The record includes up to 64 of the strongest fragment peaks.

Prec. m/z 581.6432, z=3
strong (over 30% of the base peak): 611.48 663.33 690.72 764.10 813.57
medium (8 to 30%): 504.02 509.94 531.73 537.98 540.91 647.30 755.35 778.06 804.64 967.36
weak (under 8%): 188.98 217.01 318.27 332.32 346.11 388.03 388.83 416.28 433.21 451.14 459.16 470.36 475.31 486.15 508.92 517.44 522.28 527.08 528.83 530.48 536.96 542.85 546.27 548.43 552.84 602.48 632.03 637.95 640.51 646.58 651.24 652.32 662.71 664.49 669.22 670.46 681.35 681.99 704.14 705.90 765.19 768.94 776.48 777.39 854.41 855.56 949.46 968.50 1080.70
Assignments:
y(4)+	416.28
y(6)+	663.33
y(7)+	776.48
y(10)++	537.98
y(11)++	611.48
y(12)++	647.30
y(13)++	690.72
y(14)++	764.10
b(2)+	217.01
b(4)+	451.14
b(5)+	522.28
b(6)+	669.22
b(8)+	854.41
b(9)+	967.36
b(10)+	1080.70
b(10)++	540.91
b(14)++	778.06
b(15)++	813.57
b(3)-H2O+	346.11
b(4)-H2O+	433.21
b(6)-H2O+	651.24
b(9)-H2O+	949.46
b(10)-H2O++	531.73
b(15)-H2O++	804.64
y(14)-NH3++ or y(14)-H2O++	755.35
b(6)-H2O+ M+1	652.32
y(7)+ M+1	777.39
b(8)+ M+1	855.56
b(9)+ M+1	968.50
Matches:
  DTFSAFGKILSC[+57.0215]KVAV - 99%
Mods: carbamidomethylation on C12; Precursor error: +0.3 ppm; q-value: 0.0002; Measured neutral mass: 1741.908 Da; Stretches of unproven order: D1-T2, G7-K8, S11-C12, K13-V14

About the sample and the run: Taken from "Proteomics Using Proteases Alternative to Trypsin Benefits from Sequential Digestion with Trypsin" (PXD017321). The sample was taken from Schizosaccharomyces pombe OY26. The sample: strain: oy26; material: whole cell lysate; extract: in-gel digest with AspN. Digestion was done with Asp-N. MS/MS on LTQ Orbitrap Elite, fragmentation by CID. Fragment masses are of low resolution, good to about 0.5 m/z.